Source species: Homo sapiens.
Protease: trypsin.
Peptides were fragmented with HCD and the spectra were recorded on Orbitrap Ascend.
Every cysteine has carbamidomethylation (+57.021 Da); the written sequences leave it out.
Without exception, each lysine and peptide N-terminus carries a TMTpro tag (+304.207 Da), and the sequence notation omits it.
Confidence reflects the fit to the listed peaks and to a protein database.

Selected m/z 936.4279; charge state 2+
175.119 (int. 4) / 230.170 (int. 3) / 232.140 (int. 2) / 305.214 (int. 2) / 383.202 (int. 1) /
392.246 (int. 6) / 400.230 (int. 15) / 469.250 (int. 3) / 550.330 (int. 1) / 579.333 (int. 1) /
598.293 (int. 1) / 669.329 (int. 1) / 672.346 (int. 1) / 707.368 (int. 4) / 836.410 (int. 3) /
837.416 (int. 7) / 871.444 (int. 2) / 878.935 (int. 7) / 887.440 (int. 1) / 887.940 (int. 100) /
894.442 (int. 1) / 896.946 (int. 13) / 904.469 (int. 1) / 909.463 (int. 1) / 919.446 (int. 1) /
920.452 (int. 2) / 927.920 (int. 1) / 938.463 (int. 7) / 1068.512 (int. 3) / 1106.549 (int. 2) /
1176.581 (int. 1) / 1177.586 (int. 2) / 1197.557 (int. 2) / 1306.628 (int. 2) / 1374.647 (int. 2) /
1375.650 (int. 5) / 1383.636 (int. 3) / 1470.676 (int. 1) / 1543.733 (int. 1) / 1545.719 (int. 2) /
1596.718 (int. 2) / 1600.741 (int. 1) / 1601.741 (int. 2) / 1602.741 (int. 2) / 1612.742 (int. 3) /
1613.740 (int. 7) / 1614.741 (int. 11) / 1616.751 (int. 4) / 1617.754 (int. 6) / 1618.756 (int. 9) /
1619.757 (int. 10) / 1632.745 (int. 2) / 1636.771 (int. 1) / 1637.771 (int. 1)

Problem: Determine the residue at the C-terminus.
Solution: Arginine, written R.

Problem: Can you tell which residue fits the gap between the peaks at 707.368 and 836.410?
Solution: The gap amounts to 129.042; the matching residue is glutamate (E) at residue mass 129.043.

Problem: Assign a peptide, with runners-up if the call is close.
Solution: SWEETPAAES[+79.9663]PAGR [confident, 99%]

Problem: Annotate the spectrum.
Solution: 400.230 = y4; 837.416 = y9-H3PO4; 938.463 = y10-H3PO4; 392.246 = b1; 707.368 = b3; 175.119 = y1; 836.410 = b4; 469.250 = y5-H3PO4; 232.140 = y2; 1374.647 = b10-H3PO4; 305.214 = whole tag; 598.293 = y6-H3PO4; 383.202 = y4-NH3; 919.446 = b5-H2O; 887.440 = p-H3PO4^2; 1176.581 = b8; 550.330 = a2; 927.920 = p-NH3^2; 669.329 = y7-H3PO4

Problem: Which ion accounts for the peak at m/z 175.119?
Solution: What appears at m/z 175.119 is y1, namely the last residue (R), charge 1+.

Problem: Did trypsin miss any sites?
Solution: No.